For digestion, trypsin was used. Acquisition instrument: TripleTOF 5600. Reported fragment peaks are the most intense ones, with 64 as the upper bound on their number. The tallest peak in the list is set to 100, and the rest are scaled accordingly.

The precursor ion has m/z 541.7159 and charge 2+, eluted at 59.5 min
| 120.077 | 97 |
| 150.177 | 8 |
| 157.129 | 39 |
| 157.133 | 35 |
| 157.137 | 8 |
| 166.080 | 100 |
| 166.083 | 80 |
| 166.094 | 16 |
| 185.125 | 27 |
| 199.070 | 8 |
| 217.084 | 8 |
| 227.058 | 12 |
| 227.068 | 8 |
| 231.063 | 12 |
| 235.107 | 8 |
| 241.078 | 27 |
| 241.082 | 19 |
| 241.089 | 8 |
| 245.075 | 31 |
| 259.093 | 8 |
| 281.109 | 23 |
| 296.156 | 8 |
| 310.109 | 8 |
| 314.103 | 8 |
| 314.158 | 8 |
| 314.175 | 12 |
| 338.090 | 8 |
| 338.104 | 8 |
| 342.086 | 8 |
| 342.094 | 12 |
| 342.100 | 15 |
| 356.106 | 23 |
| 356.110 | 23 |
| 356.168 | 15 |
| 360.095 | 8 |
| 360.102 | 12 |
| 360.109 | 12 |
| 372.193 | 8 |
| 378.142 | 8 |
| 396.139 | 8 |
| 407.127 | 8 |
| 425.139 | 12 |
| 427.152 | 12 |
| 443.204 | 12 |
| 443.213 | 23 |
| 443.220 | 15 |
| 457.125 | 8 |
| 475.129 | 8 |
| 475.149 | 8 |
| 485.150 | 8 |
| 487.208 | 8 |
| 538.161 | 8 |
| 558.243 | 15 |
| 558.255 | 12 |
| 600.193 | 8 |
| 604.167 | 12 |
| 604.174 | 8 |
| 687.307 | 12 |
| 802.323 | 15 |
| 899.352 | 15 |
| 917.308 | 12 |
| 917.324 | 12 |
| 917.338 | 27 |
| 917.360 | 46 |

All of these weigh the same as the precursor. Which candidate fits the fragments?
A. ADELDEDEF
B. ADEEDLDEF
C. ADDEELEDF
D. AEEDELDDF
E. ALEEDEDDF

E

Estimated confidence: 99%
Annotated peaks: {"a2": 157.133, "y1": 166.083, "b2": 185.125, "y2": 281.109, "b3-18": 296.156, "b3": 314.175, "internal DED-18": 342.094, "internal DED": 360.102, "y3": 396.139, "b4": 443.213, "internal DEDD": 475.129, "b5": 558.243, "b7": 802.323, "b8": 917.338}